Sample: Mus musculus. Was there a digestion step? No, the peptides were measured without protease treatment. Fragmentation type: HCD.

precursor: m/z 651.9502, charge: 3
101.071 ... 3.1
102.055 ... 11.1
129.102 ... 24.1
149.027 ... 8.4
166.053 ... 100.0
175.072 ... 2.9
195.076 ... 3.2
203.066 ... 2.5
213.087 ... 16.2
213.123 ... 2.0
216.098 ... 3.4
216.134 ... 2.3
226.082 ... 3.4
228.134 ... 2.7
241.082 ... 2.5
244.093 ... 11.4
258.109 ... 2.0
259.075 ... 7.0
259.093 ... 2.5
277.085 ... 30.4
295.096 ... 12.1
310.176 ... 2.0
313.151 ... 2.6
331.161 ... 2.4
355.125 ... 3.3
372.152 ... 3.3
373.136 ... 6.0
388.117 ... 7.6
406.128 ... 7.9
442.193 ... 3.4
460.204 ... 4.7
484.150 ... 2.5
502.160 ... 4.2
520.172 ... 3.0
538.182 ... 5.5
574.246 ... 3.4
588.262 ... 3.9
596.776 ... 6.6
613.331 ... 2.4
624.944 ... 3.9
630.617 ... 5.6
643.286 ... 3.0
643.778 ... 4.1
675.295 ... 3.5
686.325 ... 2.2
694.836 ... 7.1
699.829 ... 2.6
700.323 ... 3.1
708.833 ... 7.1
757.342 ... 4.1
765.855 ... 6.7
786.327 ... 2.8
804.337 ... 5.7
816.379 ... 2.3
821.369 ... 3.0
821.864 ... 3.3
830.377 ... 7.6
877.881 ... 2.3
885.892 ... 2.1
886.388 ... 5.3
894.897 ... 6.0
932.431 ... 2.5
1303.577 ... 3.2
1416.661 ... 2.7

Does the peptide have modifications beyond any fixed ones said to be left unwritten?
Yes. On the peptide: oxidation on M16.

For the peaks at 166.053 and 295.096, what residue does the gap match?
The peaks are 129.043 apart, matching glutamate (E) with residue mass 129.043.

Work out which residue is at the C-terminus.
Methionine (M).

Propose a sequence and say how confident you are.
DSKENTEKNEQINEEM[+15.9949]
Assignment confidence: 0.99

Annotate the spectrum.
166.053 = y1 +M[+15.9949] | 295.096 = y2 +E | 538.182 = y4 +NE | 203.066 = b2 +DS | 331.161 = b3 +K | 460.204 = b4 +E | 574.246 = b5 +N | 675.295 = b6 +T | 804.337 = b7 +E | 932.431 = b8 +K | 588.262 = b10++ +NE | 1303.577 = b11 +Q | 1416.661 = b12 +I | 708.833 = b12++ | 765.855 = b13++ +N | 830.377 = b14++ +E | 894.897 = b15++ +E | 277.085 = y2-H2O | 406.128 = y3-H2O | 520.172 = y4-H2O | 313.151 = b3-H2O | 442.193 = b4-H2O | 786.327 = b7-H2O | 643.286 = b11-H2O++ | 643.778 = b11-NH3++ | 699.829 = b12-H2O++ | 700.323 = b12-NH3++ | 757.342 = b13-NH3++ | 821.369 = b14-H2O++ | 821.864 = b14-NH3++ | 885.892 = b15-H2O++ | 886.388 = b15-NH3++ | 175.072 = a2 | 630.617 = precursor-CH4SO+++ | 216.098 = int. NT | 216.134 = int. SK | 226.082 = int. EN-H2O | 228.134 = int. IN | 241.082 = int. EE-H2O | 244.093 = int. EN | 258.109 = int. EQ | 259.093 = int. EE | 355.125 = int. NEE-H2O | 372.152 = int. NEQ | 373.136 = int. NEE | 101.071 = immonium Q | 102.055 = immonium E

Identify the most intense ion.
m/z 166.053 is assigned as y1, that is, the last residue (M), charge 1+.

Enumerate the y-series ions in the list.
y1, y2 and y4.

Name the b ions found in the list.
b2, b3, b4, b5, b6, b7, b8, b10, b11, b12, b13, b14 and b15.

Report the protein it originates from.
Secretogranin-2 (Scg2, Q03517), residues 269 to 284.